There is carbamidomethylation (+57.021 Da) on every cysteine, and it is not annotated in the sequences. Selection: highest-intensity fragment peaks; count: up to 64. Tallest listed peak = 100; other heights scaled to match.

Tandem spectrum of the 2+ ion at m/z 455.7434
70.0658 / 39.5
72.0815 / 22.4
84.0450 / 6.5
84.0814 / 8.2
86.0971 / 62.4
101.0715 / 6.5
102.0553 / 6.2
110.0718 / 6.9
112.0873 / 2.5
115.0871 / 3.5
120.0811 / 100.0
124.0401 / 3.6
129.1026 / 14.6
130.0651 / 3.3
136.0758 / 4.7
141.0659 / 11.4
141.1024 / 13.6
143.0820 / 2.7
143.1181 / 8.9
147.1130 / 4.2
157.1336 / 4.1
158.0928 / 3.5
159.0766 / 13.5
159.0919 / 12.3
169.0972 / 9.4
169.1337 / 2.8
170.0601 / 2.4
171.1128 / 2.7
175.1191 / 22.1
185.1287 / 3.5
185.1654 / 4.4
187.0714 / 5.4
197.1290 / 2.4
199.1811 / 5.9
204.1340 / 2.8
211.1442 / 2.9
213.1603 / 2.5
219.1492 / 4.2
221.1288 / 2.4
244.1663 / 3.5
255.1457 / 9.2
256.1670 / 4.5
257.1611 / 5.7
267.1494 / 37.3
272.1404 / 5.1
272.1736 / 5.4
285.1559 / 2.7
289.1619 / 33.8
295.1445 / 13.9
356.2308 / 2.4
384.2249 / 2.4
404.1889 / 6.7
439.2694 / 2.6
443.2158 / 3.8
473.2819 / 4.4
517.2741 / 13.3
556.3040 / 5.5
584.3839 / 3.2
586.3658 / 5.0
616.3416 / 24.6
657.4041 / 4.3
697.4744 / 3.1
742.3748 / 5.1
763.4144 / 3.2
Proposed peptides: {"FFVIDNR": "high"}
Molecular formula: C43H63N11O11 | Theoretical neutral mass: 909.4709 Da | Bond coverage: 6 of 6 | Protein match: Type VII secretion protein EccCa (eccCa, A0ABY6ID25) | Protein positions: 1149-1155 | Taxon: Streptomyces peucetius | Precursor neutral mass: 909.472 Da | Residues whose order the peaks leave open: none
Ions assigned: immonium V (72.08), immonium L/I (86.10), immonium R-NH3 (112.09), immonium F (120.08), y1-NH3 (158.09), y1 (175.12), VI-CO internal (185.17), VI internal (213.16), a2 (267.15), y2 (289.16), b2 (295.14), y3 (404.19), y4 (517.27), y5 (616.34), y6 (763.41)

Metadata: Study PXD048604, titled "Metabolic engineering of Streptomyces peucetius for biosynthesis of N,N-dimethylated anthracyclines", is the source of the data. Organism(s): Streptomyces peucetius subsp. caesius. The sample was digested using trypsin. Tandem mass spectra were obtained on Q Exactive HF by means of HCD fragmentation.